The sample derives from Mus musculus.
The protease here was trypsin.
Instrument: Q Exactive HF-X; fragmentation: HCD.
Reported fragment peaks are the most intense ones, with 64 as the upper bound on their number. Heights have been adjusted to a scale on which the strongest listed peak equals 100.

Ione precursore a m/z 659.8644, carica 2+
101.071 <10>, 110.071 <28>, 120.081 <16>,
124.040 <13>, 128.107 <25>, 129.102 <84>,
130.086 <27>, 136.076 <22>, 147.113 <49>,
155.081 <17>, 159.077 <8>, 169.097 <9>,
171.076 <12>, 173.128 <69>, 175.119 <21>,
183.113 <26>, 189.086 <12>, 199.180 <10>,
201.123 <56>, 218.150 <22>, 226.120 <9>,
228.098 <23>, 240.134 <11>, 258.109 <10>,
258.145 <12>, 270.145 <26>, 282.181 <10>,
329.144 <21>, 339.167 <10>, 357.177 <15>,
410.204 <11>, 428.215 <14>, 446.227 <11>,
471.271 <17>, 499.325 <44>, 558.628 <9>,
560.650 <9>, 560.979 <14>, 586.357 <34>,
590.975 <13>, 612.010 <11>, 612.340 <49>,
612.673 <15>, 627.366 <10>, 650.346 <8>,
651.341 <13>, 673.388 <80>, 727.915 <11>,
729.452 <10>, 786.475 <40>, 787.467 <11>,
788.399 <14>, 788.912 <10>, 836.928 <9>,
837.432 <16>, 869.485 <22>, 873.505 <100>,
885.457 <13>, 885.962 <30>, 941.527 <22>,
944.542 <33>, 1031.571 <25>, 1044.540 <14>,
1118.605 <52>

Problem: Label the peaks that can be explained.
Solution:
| m/z | ion |
|---|---|
| 129.102 | y1-18 |
| 130.086 | y1-17 |
| 147.113 | y1 |
| 159.077 | internal SA |
| 169.097 | internal PA |
| 171.076 | internal TS-18 |
| 173.128 | a2 |
| 183.113 | b2-18 |
| 189.086 | internal TS |
| 201.123 | b2 |
| 218.150 | y2 |
| 270.145 | b3-18 |
| 282.181 | internal PAL |
| 357.177 | b4-18 |
| 428.215 | b5-18 |
| 446.227 | b5 |
| 499.325 | y5 |
| 586.357 | y6 |
| 673.388 | y7 |
| 786.475 | y8 |
| 873.505 | y9 |
| 944.542 | y10 |
| 1031.571 | y11 |
| 1118.605 | y12 |

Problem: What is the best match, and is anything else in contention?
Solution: VTSSASLSSPALAK (confident, 99%)

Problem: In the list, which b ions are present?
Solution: b2 and b5.

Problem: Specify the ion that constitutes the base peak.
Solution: Peak m/z 873.505 -> y9: the last 9 residues (SLSSPALAK), charge 1+.